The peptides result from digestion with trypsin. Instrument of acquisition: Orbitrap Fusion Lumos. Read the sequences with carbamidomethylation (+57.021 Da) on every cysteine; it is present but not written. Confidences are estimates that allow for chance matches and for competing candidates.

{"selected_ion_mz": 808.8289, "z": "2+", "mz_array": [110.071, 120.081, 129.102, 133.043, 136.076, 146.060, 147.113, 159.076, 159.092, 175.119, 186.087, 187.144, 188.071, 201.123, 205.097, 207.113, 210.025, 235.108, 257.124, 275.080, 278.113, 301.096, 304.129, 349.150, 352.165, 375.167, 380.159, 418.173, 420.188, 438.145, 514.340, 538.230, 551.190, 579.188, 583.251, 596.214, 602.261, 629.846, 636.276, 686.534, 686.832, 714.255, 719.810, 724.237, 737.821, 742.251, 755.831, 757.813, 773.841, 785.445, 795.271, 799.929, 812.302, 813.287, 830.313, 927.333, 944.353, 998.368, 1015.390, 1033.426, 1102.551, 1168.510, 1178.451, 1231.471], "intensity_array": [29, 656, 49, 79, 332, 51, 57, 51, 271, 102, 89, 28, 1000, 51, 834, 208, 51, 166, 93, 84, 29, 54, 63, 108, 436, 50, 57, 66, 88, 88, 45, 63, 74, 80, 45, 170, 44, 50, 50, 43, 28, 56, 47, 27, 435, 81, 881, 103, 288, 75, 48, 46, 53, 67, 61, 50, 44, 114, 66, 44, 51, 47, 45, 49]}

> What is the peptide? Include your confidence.
GTCNYYANAYSFW 99%

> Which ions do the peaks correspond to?
205.097: y1, 352.165: y2, 602.261: y4, 159.076: b2, 596.214: b5, 830.313: b7, 944.353: b8, 1015.390: b9, 1178.451: b10, 301.096: b3-H2O, 579.188: b5-NH3, 742.251: b6-NH3, 812.302: b7-H2O, 813.287: b7-NH3, 927.333: b8-NH3, 998.368: b9-NH3, 257.124: internal ANA, 349.150: internal YAN, 420.188: internal YANA, 438.145: internal CNY, 120.081: imm(F), 133.043: imm(C(cam)), 136.076: imm(Y), 159.092: imm(W)

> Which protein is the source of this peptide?
Collagen alpha-1(IV) chain (COL4A1, P02462), residues 1620 to 1632.

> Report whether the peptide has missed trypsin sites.
None were missed.

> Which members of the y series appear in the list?
y1, y2 and y4.